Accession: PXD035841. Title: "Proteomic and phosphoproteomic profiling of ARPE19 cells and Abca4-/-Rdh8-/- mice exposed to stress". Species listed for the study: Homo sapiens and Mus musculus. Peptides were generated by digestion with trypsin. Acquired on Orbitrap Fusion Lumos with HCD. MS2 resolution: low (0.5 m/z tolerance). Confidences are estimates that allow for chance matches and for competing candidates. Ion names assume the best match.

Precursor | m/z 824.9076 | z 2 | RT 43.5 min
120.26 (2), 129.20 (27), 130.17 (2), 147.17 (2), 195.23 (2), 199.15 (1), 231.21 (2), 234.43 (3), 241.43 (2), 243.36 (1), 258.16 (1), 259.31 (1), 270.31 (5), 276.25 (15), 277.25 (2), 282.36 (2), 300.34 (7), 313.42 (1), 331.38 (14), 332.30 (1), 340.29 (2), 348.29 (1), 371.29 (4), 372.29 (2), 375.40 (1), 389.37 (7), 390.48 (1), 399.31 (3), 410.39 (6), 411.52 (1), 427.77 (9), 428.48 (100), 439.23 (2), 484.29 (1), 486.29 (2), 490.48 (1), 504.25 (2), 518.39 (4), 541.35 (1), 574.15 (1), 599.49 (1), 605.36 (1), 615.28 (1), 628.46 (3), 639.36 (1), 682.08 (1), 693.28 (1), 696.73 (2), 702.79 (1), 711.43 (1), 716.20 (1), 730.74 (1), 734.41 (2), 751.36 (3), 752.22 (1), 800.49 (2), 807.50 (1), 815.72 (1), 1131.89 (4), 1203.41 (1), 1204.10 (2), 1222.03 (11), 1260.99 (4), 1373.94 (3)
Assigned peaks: y2 +SK = 234.43 | y3 +P = 331.38 | y4 +P = 428.48 | y6 +SI = 628.46 | y11 = 1131.89 | y13 +LE = 1373.94 | y14++ +K = 751.36 | b2 +FK = 276.25 | b3 +L = 389.37 | b4 +E = 518.39 | b11 = 1222.03 | y1-H2O = 129.20 | y4-H2O = 410.39 | b3-H2O = 371.29 | b3 13C = 390.48 | y4-H2O 13C = 411.52
Candidate: FKLESEDGDSIPPSK, confident, 99%
Formula: C72H113N17O27
Precursor error: +0.9 ppm
Neutral mass: 1647.801 Da
Order not fixed by the main ion series: S5-D9, S10-I11, S14-K15